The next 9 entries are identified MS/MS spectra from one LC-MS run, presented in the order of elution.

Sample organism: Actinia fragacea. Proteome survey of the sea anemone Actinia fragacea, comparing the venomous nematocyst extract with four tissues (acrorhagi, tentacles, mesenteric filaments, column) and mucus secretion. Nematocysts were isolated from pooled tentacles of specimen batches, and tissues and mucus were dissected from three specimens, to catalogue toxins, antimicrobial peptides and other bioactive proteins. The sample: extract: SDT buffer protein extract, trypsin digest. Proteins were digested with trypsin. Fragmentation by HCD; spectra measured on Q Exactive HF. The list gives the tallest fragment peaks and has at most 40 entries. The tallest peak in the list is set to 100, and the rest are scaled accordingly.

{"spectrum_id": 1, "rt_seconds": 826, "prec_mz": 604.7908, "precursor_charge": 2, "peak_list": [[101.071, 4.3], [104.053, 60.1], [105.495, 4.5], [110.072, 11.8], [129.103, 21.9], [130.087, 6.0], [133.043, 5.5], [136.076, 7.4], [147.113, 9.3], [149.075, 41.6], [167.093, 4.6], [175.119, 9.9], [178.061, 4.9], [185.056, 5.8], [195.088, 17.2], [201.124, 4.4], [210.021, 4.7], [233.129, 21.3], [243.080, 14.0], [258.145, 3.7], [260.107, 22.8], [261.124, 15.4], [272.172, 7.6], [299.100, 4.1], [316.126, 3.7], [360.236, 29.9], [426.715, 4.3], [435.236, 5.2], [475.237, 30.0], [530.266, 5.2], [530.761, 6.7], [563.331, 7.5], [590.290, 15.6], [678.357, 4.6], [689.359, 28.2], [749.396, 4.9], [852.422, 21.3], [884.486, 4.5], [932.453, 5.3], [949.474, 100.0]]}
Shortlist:
  MQPYVDDKGR: 99%
Error: +1.2 ppm
Matched intensity: 68%
Protein: Spectrin alpha chain, non-erythrocytic 1-like (LOC116308157, A0A6P8J9G7)
Order not fixed by the main ion series: M1-Q2, K8-G9
Labelled peaks:
175.12,y1
360.24,y3
590.29,y5
689.36,y6
852.42,y7
426.72,y7(2+)
949.47,y8
475.24,y8(2+)
260.11,b2
932.45,y8-NH3
530.27,y9-H2O(2+)
530.76,y9-NH3(2+)
243.08,b2-NH3
233.13,internal PY-CO
261.12,internal PY
101.07,Q immonium
104.05,M immonium
136.08,Y immonium

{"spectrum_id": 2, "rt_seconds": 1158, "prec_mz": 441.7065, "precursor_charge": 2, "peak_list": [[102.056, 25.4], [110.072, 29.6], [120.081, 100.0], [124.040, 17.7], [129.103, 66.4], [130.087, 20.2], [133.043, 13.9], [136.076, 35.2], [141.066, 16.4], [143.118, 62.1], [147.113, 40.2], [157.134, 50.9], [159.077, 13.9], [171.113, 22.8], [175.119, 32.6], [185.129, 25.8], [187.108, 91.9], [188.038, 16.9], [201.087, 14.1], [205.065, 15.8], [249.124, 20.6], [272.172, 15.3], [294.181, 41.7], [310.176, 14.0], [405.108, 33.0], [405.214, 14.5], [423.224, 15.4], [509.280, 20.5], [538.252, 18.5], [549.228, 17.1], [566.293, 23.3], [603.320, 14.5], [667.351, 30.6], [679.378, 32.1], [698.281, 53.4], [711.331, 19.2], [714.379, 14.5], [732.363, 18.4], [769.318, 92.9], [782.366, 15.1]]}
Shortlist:
  IAC[Carbamidomethyl]DEFK: 99%
Error: +3.6 ppm
Matched intensity: 50%
Protein: Uncharacterized protein LOC116297600 (LOC116297600, A0A6P8IAJ5)
Order not fixed by the main ion series: none
Labelled peaks:
147.11,y1
294.18,y2
423.22,y3
538.25,y4
698.28,y5
769.32,y6
185.13,b2
129.10,y1-H2O
130.09,y1-NH3
405.21,y3-H2O
157.13,a2
405.11,internal C[Carbamidomethyl]DE
102.06,E immonium
120.08,F immonium
133.04,C(cam) immonium

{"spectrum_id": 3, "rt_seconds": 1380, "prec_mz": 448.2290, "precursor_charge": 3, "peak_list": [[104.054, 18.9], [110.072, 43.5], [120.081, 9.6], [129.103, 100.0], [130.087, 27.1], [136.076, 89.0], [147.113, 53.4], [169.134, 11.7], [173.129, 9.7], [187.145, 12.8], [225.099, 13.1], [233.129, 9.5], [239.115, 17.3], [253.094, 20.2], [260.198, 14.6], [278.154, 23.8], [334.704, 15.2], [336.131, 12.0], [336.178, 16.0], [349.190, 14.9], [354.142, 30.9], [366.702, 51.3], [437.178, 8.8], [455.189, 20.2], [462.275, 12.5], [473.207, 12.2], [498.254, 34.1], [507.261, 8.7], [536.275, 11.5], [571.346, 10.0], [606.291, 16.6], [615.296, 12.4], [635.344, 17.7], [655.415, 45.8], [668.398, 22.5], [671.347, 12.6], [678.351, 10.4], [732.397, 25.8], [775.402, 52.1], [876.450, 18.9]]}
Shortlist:
  ITDHTPSELAMK: 99%
Error: +4.0 ppm
Matched intensity: 54%
Protein: Fructose-bisphosphate aldolase (LOC116288771, A0A6P8H7K2)
Order not fixed by the main ion series: T2-D3, S7-E8
Labelled peaks:
147.11,y1
278.15,y2
349.19,y3
462.28,y4
678.35,y6
775.40,y7
876.45,y8
507.26,y9(2+)
615.30,y11(2+)
129.10,y1-H2O
130.09,y1-NH3
498.25,y9-H2O(2+)
606.29,y11-H2O(2+)
187.15,a2
336.13,internal TDH-H2O
354.14,internal TDH
455.19,internal TDHT
104.05,M immonium
110.07,H immonium

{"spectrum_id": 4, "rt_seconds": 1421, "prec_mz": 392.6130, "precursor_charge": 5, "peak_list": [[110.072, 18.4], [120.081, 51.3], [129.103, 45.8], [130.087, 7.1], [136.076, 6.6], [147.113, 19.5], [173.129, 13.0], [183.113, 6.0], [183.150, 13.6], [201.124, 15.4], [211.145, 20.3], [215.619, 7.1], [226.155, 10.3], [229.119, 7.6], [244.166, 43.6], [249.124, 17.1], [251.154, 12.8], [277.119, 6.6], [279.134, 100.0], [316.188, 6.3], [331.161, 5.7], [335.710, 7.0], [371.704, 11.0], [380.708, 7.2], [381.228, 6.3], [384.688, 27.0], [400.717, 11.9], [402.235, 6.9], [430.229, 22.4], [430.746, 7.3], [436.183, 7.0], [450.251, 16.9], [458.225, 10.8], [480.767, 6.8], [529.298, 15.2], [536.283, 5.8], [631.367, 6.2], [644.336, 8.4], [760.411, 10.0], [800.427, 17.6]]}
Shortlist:
  VKSDVLDNQTVEHLHPK: 99%
Error: +3.3 ppm
Matched intensity: 45%
Protein: Gelsolin-like protein 1 isoform X1 (LOC116300252, A0A6P8IE70)
Order not fixed by the main ion series: V1-D4, L6-Q9, T10-V11, H13-L14
Labelled peaks:
147.11,y1
244.17,y2
381.23,y3
631.37,y5
316.19,y5(2+)
760.41,y6
380.71,y6(2+)
480.77,y8(2+)
430.23,b4
215.62,b4(2+)
529.30,b5
129.10,y1-H2O
130.09,y1-NH3
226.16,y2-H2O
371.70,y6-H2O(2+)
536.28,y9-NH3(2+)
211.15,b2-NH3
402.24,a4
331.16,internal KSD
458.23,internal QTVE
110.07,H immonium

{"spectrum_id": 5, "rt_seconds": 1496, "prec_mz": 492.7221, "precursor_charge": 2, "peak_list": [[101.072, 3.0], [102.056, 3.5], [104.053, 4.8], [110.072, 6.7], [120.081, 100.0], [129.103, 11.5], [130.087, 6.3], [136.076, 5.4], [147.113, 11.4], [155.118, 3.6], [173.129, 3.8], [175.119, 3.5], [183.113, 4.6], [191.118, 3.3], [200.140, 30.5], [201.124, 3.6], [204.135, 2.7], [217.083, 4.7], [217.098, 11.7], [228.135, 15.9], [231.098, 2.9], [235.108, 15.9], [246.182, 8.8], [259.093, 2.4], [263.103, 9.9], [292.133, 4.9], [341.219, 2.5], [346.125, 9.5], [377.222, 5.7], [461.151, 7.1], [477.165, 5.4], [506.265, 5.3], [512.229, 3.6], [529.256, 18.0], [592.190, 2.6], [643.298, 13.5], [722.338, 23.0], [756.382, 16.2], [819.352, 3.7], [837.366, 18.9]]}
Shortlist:
  FDSEEMVK: 99%
Error: +2.7 ppm
Matched intensity: 62%
Protein: Branched-chain-amino-acid aminotransferase (LOC116306378, A0A6P8J2J0)
Order not fixed by the main ion series: S3-E4
Labelled peaks:
147.11,y1
246.18,y2
377.22,y3
506.27,y4
722.34,y6
837.37,y7
263.10,b2
129.10,y1-H2O
130.09,y1-NH3
819.35,y7-H2O
235.11,a2
217.08,internal SE
231.10,internal EE-CO
259.09,internal EE
346.13,internal SEE
461.15,internal DSEE
477.17,internal SEEM
102.06,E immonium
104.05,M immonium
120.08,F immonium

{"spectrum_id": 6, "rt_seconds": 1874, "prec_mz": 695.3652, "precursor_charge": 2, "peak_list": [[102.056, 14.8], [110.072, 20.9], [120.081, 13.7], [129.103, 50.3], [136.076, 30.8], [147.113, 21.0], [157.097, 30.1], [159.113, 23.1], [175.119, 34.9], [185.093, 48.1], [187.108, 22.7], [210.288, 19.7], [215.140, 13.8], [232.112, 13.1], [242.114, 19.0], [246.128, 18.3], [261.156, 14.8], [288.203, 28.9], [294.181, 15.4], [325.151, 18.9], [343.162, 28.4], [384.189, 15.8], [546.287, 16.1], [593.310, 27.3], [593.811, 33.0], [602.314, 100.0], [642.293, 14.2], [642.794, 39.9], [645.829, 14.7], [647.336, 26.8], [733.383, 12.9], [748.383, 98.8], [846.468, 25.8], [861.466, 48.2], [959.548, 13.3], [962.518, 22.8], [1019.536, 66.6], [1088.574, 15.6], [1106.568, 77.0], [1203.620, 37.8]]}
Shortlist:
  ETAEILEEATKR: 90%
Error: +0.8 ppm
Matched intensity: 10%
Protein: Uncharacterized protein LOC116301102 (LOC116301102, A0A6P8IGU6)
Order not fixed by the main ion series: E1-A3, E7-K11
Labelled peaks:
175.12,y1
733.38,y6
846.47,y7
959.55,y8
1088.57,y9
102.06,a1

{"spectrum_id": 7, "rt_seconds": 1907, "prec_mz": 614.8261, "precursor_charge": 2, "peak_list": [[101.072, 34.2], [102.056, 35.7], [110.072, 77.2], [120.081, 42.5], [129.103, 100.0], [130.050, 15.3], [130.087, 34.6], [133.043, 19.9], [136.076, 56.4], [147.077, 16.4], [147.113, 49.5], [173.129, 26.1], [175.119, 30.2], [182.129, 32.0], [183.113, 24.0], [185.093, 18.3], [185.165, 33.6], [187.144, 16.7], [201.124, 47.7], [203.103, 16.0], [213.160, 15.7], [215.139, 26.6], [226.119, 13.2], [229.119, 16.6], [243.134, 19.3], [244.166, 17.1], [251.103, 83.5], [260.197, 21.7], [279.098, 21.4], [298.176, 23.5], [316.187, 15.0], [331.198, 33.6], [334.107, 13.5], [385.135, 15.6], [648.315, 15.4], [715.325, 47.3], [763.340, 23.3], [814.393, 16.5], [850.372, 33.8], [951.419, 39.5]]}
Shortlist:
  TTIVVPDGDPSK: 99%
Error: +2.4 ppm
Matched intensity: 30%
Order not fixed by the main ion series: P6-D9, P10-S11
Labelled peaks:
147.11,y1
331.20,y3
715.33,y7
814.39,y8
203.10,b2
316.19,b3
129.10,y1-H2O
130.09,y1-NH3
185.09,b2-H2O
298.18,b3-H2O
385.14,internal PDGD

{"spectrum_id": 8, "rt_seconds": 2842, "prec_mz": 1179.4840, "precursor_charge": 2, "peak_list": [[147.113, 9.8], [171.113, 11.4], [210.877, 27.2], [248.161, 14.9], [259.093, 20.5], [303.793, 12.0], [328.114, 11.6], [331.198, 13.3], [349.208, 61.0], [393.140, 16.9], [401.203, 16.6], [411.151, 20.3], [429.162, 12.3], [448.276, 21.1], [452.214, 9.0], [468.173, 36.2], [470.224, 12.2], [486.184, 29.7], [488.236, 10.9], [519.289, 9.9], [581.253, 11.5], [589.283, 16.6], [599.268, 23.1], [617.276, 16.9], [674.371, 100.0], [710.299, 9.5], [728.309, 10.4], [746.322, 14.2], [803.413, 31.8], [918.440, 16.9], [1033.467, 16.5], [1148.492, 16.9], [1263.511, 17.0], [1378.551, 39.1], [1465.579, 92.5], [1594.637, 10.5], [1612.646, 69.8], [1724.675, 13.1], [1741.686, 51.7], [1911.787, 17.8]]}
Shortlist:
  EESTGLEFSDDDDDEPEVTTK: 99%
Error: -0.8 ppm
Matched intensity: 82%
Protein: Major antigen-like (LOC116302485, A0A6P8ILG1)
Order not fixed by the main ion series: S3-T4, G5-L6, P16-E17
Labelled peaks:
147.11,y1
248.16,y2
349.21,y3
448.28,y4
674.37,y6
803.41,y7
918.44,y8
1033.47,y9
1148.49,y10
1263.51,y11
1378.55,y12
1465.58,y13
1612.65,y14
1741.69,y15
1911.79,y17
259.09,b2
617.28,b6
746.32,b7
331.20,y3-H2O
1594.64,y14-H2O
1724.68,y15-NH3
328.11,b3-H2O
429.16,b4-H2O
486.18,b5-H2O
599.27,b6-H2O
728.31,b7-H2O
589.28,a6
171.11,internal GL
401.20,internal TGLE

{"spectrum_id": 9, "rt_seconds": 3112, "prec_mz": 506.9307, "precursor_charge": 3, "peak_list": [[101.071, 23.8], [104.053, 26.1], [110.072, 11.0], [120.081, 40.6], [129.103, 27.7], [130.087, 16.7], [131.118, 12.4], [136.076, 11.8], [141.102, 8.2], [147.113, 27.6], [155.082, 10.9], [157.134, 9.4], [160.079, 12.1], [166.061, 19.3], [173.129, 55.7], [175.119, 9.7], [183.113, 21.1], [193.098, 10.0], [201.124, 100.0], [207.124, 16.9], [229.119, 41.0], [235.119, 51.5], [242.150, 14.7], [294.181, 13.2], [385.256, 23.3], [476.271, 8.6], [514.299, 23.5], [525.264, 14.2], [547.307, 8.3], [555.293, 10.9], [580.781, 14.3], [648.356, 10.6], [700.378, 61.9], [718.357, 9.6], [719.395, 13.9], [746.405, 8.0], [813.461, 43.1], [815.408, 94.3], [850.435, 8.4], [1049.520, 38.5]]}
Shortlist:
  GPIAC[Carbamidomethyl]GIMATASLEK: 90%
Error: +7.9 ppm
Matched intensity: 16%
Protein: cathepsin X (LOC116298646, A0A6P8I3A7)
Order not fixed by the main ion series: G1-P2, I3-I7, S12-E14
Labelled peaks:
147.11,y1
476.27,y4
547.31,y5
648.36,y6
719.40,y7
850.44,y8
155.08,b2
129.10,y1-H2O
130.09,y1-NH3
104.05,M immonium